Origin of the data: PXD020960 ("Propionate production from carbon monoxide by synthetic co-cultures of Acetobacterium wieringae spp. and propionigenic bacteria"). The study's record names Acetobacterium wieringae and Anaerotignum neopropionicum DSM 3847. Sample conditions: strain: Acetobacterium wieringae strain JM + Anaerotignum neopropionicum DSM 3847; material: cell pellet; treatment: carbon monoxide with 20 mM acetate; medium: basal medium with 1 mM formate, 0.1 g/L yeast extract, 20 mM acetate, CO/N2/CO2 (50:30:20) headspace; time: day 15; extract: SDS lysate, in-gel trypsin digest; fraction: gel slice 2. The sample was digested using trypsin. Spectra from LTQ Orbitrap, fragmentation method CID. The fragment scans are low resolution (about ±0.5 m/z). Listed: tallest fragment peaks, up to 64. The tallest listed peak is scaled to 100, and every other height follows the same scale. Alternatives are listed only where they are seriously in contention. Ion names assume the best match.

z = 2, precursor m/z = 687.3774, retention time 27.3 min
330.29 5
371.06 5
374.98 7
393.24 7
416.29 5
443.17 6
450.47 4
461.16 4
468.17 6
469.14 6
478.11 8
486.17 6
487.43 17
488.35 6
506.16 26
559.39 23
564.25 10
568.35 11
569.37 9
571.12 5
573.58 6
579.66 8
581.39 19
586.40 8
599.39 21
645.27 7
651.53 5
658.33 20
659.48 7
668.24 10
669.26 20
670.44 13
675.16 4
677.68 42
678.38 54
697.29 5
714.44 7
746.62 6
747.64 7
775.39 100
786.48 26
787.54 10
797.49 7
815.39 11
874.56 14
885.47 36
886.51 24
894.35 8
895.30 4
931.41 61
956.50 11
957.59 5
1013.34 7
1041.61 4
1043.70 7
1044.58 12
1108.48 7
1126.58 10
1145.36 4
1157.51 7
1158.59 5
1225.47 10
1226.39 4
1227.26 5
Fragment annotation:
y5: 559.39
y7: 775.39
y8: 874.56
y9: 931.41
y10: 1044.58
b3: 330.29
b4: 443.17
b6: 599.39
b8: 815.39
b11: 1126.58
b6-H2O: 581.39
b8-H2O: 797.49
b9-H2O: 894.35
b11-H2O: 1108.48
a7: 658.33
prec-H2O^2: 678.38
b9-H2O 13C: 895.30
Leading candidate: IDTLGVSEPTITK
Probability: 0.99
Calculated mass: 1372.7450 Da; Mass error: -3.4 ppm; Bond coverage: 6 of 12; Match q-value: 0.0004; Protein: Protein translocase subunit SecD (secD, A0ABY6HA86); Residues whose order the peaks leave open: I1-T3, S7-E8, P9-I11, T12-K13